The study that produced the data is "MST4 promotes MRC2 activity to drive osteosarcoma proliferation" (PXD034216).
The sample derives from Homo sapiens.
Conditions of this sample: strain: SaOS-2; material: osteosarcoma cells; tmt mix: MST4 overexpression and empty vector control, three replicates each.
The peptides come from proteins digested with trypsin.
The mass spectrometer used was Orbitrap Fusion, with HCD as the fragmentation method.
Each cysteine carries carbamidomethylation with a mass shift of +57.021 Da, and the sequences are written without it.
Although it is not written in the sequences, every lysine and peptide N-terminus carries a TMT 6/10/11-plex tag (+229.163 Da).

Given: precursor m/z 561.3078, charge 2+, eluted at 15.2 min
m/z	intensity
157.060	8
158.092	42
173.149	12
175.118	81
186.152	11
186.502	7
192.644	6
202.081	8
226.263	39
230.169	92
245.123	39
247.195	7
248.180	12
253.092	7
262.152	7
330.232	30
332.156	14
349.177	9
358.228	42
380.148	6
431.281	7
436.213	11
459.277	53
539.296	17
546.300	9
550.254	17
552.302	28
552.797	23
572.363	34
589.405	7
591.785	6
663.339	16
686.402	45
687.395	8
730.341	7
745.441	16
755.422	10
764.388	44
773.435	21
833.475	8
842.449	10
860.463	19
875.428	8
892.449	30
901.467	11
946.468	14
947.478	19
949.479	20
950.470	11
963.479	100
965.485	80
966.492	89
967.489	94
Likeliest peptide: QTLNSSSR (confidence 99%)
Modifications: only the fixed ones | Monoisotopic mass: 1120.6039 Da | Intensity explained: 52% | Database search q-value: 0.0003 | Precursor neutral mass: 1120.601 Da | Residues whose order the peaks leave open: none
Identified fragments: 175.118 -> y1, 262.152 -> y2, 349.177 -> y3, 436.213 -> y4, 550.254 -> y5, 663.339 -> y6, 764.388 -> y7, 358.228 -> b1, 459.277 -> b2, 572.363 -> b3, 686.402 -> b4, 773.435 -> b5, 860.463 -> b6, 158.092 -> y1-17, 245.123 -> y2-17, 332.156 -> y3-17, 755.422 -> b5-18, 842.449 -> b6-18, 330.232 -> a1, 431.281 -> a2, 745.441 -> a5, 552.302 -> precursor-18^2, 552.797 -> precursor-17^2, 202.081 -> int. NS, 230.169 -> whole tag